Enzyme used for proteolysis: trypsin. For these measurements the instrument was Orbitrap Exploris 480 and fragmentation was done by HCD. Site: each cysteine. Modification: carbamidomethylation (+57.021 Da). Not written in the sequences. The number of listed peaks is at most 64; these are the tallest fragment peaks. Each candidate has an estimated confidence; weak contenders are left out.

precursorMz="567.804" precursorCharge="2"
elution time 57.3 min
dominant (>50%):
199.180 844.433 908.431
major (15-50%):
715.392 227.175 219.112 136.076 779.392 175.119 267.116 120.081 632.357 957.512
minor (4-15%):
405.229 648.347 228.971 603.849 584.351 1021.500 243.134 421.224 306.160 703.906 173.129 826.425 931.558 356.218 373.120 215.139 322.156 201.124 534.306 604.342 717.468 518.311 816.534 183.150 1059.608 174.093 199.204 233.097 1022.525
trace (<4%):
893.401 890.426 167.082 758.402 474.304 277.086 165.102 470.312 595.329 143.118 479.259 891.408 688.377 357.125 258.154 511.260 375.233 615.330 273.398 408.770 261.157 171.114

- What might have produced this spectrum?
  LLEM[Oxidation]NLVMR 95%

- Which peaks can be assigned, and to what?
  175.119 is y1, 199.180 is a2, 215.139 is internal LE-CO, 227.175 is b2, 243.134 is internal LE, 277.086 is internal EM[Oxidation], 306.160 is y2, 356.218 is b3, 405.229 is y3, 511.260 is y8²⁺, 518.311 is y4, 615.330 is y5-NH3, 632.357 is y5, 715.392 is y6-CH4SO, 779.392 is y6, 844.433 is y7-CH4SO, 890.426 is y7-H2O, 891.408 is y7-NH3, 908.431 is y7

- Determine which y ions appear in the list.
  y1, y2, y3, y4, y5, y6, y7 and y8.

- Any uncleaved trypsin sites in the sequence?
  No missed cleavages.

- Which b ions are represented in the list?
  b2 and b3.